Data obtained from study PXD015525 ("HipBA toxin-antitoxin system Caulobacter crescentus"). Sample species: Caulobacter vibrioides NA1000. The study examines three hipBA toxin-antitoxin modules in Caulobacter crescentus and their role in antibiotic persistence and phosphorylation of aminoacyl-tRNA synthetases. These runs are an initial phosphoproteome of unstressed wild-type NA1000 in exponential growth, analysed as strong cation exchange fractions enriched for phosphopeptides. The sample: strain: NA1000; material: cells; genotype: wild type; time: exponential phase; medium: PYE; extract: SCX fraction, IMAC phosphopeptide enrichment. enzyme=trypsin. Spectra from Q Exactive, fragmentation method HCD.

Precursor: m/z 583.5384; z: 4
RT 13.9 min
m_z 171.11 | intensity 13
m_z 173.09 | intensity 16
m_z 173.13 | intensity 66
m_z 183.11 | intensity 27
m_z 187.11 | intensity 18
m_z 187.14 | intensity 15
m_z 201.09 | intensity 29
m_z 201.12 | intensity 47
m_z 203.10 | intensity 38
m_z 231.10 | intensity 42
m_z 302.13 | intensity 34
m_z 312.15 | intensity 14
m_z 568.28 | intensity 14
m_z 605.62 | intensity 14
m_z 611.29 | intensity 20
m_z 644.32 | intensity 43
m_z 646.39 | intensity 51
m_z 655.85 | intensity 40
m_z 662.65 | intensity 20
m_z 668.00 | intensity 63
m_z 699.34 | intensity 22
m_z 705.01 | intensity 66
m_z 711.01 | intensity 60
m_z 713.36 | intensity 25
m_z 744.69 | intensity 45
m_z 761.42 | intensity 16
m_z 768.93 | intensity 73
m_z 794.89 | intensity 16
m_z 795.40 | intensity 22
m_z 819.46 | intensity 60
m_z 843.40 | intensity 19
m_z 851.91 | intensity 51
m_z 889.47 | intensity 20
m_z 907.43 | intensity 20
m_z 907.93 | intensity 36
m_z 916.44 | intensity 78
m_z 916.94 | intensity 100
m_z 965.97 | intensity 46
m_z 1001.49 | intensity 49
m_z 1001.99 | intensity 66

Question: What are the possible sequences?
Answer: VTEAVENYDRQHQDLRTEK (firm, 99%)

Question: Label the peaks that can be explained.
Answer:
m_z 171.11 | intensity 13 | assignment internal AV
m_z 173.09 | intensity 16 | assignment internal EA-28
m_z 173.13 | intensity 66 | assignment a2
m_z 183.11 | intensity 27 | assignment b2-18
m_z 187.11 | intensity 18 | assignment ?
m_z 187.14 | intensity 15 | assignment ?
m_z 201.09 | intensity 29 | assignment internal EA
m_z 201.12 | intensity 47 | assignment b2
m_z 203.10 | intensity 38 | assignment internal TE-28
m_z 231.10 | intensity 42 | assignment internal TE
m_z 302.13 | intensity 34 | assignment internal TEA
m_z 312.15 | intensity 14 | assignment b3-18
m_z 568.28 | intensity 14 | assignment y13(3+)
m_z 605.62 | intensity 14 | assignment ?
m_z 611.29 | intensity 20 | assignment y14(3+)
m_z 644.32 | intensity 43 | assignment y15(3+)
m_z 646.39 | intensity 51 | assignment y5
m_z 655.85 | intensity 40 | assignment y10(2+)
m_z 662.65 | intensity 20 | assignment ?
m_z 668.00 | intensity 63 | assignment y16(3+)
m_z 699.34 | intensity 22 | assignment ?
m_z 705.01 | intensity 66 | assignment ?
m_z 711.01 | intensity 60 | assignment y17(3+)
m_z 713.36 | intensity 25 | assignment y11(2+)
m_z 744.69 | intensity 45 | assignment y18(3+)
m_z 761.42 | intensity 16 | assignment y6
m_z 768.93 | intensity 73 | assignment ?
m_z 794.89 | intensity 16 | assignment y12(2+)
m_z 795.40 | intensity 22 | assignment y12(2+) 13C
m_z 819.46 | intensity 60 | assignment ?
m_z 843.40 | intensity 19 | assignment y13-17(2+)
m_z 851.91 | intensity 51 | assignment y13(2+)
m_z 889.47 | intensity 20 | assignment y7
m_z 907.43 | intensity 20 | assignment y14-18(2+)
m_z 907.93 | intensity 36 | assignment y14-17(2+)
m_z 916.44 | intensity 78 | assignment y14(2+)
m_z 916.94 | intensity 100 | assignment y14(2+) 13C
m_z 965.97 | intensity 46 | assignment y15(2+)
m_z 1001.49 | intensity 49 | assignment y16(2+)
m_z 1001.99 | intensity 66 | assignment y16(2+) 13C

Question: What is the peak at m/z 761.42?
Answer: m/z 761.42 is y6: the last 6 residues (DLRTEK), charge 1+.

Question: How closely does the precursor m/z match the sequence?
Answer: Error -0.3 ppm vs. calculated m/z 583.5386.

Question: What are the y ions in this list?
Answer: y5, y6, y7, y10, y11, y12, y13, y14, y15, y16, y17 and y18.

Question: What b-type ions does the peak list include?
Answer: b2.